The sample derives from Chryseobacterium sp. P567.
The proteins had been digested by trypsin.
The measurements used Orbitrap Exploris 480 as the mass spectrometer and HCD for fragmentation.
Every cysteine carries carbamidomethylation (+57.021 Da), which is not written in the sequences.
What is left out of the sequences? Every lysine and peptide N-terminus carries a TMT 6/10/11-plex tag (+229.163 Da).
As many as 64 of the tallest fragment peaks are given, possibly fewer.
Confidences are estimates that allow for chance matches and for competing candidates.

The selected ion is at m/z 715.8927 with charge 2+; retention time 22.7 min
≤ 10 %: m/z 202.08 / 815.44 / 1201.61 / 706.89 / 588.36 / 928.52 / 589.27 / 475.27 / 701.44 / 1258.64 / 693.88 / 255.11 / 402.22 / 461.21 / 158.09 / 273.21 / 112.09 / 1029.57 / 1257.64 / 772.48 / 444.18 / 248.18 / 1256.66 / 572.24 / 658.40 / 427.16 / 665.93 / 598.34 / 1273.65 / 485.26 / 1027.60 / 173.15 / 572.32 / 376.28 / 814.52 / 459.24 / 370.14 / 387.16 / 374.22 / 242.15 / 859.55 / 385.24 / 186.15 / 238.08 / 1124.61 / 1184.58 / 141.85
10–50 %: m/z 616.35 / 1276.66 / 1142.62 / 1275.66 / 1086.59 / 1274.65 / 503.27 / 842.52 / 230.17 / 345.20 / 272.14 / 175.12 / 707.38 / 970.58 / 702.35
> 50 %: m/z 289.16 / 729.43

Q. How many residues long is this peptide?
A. 11 residues.

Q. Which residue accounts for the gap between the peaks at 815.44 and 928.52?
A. The interval measures 113.08 and matches leucine or isoleucine (L/I), residue mass 113.08.

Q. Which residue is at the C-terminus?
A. Arginine (R).

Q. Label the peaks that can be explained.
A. 289.16 (y2); 729.43 (b5); 616.35 (b4); 1142.62 (b9); 1086.59 (y10); 503.27 (b3); 842.52 (b6); 230.17 (tag ion); 345.20 (b1); 272.14 (y2-NH3); 175.12 (y1); 707.38 (prec-NH3^2+); 970.58 (b7); 702.35 (y6); 815.44 (y7); 706.89 (prec-H2O^2+); 588.36 (a4); 928.52 (y8); 589.27 (y5); 475.27 (a3); 701.44 (a5); 402.22 (b2); 461.21 (y4); 158.09 (y1-NH3); 112.09 (immonium R-NH3); 1029.57 (y9); 444.18 (y4-NH3); 1256.66 (b10); 572.24 (y5-NH3); 598.34 (b4-H2O); 485.26 (b3-H2O); 1027.60 (b8); 814.52 (a6); 387.16 (y3-NH3); 374.22 (a2); 242.15 (int(IQ)); 385.24 (int(GTII)); 1124.61 (b9-H2O)

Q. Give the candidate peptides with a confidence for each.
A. DGTIIIQGDNR [confident]

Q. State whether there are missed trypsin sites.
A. None present.